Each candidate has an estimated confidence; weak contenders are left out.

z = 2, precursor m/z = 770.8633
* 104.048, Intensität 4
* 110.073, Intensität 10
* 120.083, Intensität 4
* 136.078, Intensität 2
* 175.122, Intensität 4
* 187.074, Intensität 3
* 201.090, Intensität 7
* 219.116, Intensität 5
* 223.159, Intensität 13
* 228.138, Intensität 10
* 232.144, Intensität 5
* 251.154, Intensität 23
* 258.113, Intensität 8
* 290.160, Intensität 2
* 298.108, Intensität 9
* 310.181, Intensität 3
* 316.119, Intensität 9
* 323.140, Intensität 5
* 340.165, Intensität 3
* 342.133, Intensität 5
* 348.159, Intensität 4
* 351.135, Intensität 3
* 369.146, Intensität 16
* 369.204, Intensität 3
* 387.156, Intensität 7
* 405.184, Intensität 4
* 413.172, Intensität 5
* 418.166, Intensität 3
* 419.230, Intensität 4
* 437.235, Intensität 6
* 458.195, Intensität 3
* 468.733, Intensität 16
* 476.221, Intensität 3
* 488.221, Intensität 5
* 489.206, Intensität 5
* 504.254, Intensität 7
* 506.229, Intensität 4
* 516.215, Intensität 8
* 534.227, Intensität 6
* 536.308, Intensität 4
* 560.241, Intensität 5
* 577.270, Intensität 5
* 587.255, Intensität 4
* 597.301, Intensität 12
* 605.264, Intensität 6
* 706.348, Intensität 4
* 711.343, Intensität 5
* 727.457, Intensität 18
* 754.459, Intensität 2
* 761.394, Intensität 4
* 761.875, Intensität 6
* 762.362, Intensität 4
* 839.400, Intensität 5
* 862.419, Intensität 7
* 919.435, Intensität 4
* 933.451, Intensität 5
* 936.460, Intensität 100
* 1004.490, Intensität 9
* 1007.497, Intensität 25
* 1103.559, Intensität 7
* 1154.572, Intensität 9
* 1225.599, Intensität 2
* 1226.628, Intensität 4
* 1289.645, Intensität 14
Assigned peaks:
immonium H 110.07
immonium F 120.08
y1 175.12
b2 187.07
int EA 201.09
int AF 219.12
y2 232.14
int GEA 258.11
b3-H2O 298.11
b3 316.12
int PGAN 340.17
int EAF 348.16
b4-H2O 369.15
y3 369.20
b4 387.16
int GEAF 405.18
y9^2 468.73
y10^2 504.25
a5 506.23
b5-H2O 516.22
b5 534.23
a6 577.27
b6-H2O 587.26
y5 597.30
b6 605.26
y6 711.34
y8 839.40
y9-NH3 919.44
y9 936.46
y10 1007.50
y11 1154.57
y12 1225.60
Match: EGEAFAPGANPMHGR [very high]
Mods: none
Formula: C65H97N21O21S
Error: +15.0 ppm
Matched intensity: 62%
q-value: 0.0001
Measured neutral mass: 1539.712 Da
Stretches of unproven order: E1-G2, G8-A9, P11-M12

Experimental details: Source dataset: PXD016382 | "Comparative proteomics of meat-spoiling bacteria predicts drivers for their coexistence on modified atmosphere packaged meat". Conditions of this sample: material: bacterial cells; medium: meat simulation medium; time: exponential growth phase. Peptides were produced with trypsin as the protease. Tandem mass spectra were obtained on Q Exactive HF-X by means of HCD fragmentation.